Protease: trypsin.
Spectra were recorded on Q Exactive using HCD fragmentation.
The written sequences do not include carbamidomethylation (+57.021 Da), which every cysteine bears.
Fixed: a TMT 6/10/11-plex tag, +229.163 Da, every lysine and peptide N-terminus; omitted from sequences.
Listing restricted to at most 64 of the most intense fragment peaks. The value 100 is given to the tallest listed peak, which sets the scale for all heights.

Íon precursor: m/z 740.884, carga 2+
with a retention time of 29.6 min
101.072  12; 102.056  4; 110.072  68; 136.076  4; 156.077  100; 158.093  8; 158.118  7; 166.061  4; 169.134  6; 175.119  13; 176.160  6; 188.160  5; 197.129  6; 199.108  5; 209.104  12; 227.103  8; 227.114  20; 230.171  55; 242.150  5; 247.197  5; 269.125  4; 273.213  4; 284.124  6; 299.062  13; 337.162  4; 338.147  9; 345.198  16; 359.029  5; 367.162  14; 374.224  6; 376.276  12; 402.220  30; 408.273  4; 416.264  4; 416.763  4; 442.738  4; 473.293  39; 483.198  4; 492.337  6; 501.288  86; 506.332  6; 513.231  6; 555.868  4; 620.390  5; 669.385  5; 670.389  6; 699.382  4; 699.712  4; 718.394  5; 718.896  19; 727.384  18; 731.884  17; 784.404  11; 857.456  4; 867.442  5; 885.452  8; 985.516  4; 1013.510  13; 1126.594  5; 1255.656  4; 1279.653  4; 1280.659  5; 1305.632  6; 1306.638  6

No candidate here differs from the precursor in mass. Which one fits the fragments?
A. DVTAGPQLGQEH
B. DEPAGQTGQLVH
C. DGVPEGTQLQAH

C, i.e. DGVPEGTQLQAH. Matching the b and y ions to the spectrum gives 2 for A, 2 for B and 10 for C.

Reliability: very strong, 99%
Fragment matches: [(156.08, "y1"), (227.11, "y2"), (345.20, "b1"), (402.22, "b2"), (501.29, "b3"), (727.38, "b5"), (784.40, "b6"), (885.45, "b7"), (1013.51, "b8"), (1126.59, "b9"), (209.10, "y2-H2O"), (337.16, "y3-H2O"), (338.15, "y3-NH3"), (867.44, "b7-H2O"), (374.22, "a2"), (473.29, "a3"), (857.46, "a7"), (985.52, "a8"), (731.88, "p-H2O 2+"), (169.13, "internal VP-CO"), (197.13, "internal VP"), (199.11, "internal PE-CO"), (227.10, "internal PE"), (242.15, "internal QL"), (284.12, "internal PEG"), (513.23, "internal PEGTQ"), (101.07, "Q immonium"), (102.06, "E immonium"), (110.07, "H immonium"), (230.17, "cleaved tag")]